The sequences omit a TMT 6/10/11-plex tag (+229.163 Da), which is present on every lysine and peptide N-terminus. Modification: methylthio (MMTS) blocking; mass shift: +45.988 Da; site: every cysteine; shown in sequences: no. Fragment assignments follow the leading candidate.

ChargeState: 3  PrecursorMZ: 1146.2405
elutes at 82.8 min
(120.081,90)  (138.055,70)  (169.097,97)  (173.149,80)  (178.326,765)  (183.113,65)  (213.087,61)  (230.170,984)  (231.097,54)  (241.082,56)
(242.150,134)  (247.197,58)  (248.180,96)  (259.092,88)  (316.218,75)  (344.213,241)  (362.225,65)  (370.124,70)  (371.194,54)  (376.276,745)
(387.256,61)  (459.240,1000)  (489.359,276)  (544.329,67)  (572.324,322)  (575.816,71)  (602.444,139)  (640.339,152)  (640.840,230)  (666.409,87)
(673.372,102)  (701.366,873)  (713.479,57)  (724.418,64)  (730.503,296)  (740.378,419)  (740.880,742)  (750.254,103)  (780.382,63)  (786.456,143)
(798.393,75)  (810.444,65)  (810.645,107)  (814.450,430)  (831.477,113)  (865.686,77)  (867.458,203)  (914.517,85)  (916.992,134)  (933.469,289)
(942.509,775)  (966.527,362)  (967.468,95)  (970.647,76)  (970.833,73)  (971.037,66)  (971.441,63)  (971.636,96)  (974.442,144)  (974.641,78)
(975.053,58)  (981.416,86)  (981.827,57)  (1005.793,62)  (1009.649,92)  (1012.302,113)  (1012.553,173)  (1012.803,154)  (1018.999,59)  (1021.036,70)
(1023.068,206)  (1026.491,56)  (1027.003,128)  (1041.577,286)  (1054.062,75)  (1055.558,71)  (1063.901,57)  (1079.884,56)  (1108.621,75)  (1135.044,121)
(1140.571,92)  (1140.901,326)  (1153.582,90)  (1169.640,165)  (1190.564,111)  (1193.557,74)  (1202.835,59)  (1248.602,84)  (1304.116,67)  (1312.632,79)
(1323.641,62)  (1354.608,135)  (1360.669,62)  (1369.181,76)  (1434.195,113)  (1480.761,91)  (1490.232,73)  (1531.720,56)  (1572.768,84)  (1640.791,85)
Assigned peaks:
m/z 376.28: y1 +K
m/z 489.36: y2 +I
m/z 602.44: y3 +L
m/z 730.50: y4 +Q
m/z 575.82: y7++ +RCD
m/z 640.34: y8++ +E
m/z 740.38: y10++ +AE
m/z 933.47: y14++
m/z 1026.49: y16++ +AD
m/z 344.21: b1 +N
m/z 459.24: b2 +D
m/z 572.32: b3 +L
m/z 701.37: b4 +Q[+0.9840]
m/z 814.45: b5 +L
m/z 942.51: b6 +Q
m/z 1041.58: b7 +V
m/z 1169.64: b8 +Q
m/z 713.48: y4-NH3
m/z 1640.79: b13-H2O
m/z 316.22: a1
m/z 544.33: a3
m/z 673.37: a4
m/z 786.46: a5
m/z 914.52: a6
m/z 1140.57: prec-NH3+++
m/z 231.10: int(EE-CO)
m/z 241.08: int(EE-H2O)
m/z 242.15: int(LQ)
m/z 259.09: int(EE)
m/z 371.19: int(Q[+0.9840]LQ)
m/z 230.17: cleaved tag
m/z 640.84: y8++ isotope
m/z 740.88: y10++ isotope
m/z 1140.90: prec-NH3+++ isotope
Rank 1: NDLQ[+0.9840]LQVQSEADSLADAEERCDQLIK (90%)
Mods: deamidation on Q4 | Matched intensity: 59% | Protein: Myosin-1 (Myh1, Q5SX40) | Organism: Mus musculus | Stretches of unproven order: S9-E10, A11-D12, S13-D16, A17-E18, R20-D22

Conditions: The sample under study is from Mus musculus. Sample details: strain: C57BL/6J; material: quadriceps muscle; extract: TiO2 phosphopeptide enrichment (acetyl-lysine flow-through); sex: male; mixed groups: young, aged, aged + Corylin, pooled reference. Proteolytic enzyme: trypsin. Instrument | Orbitrap Fusion Lumos.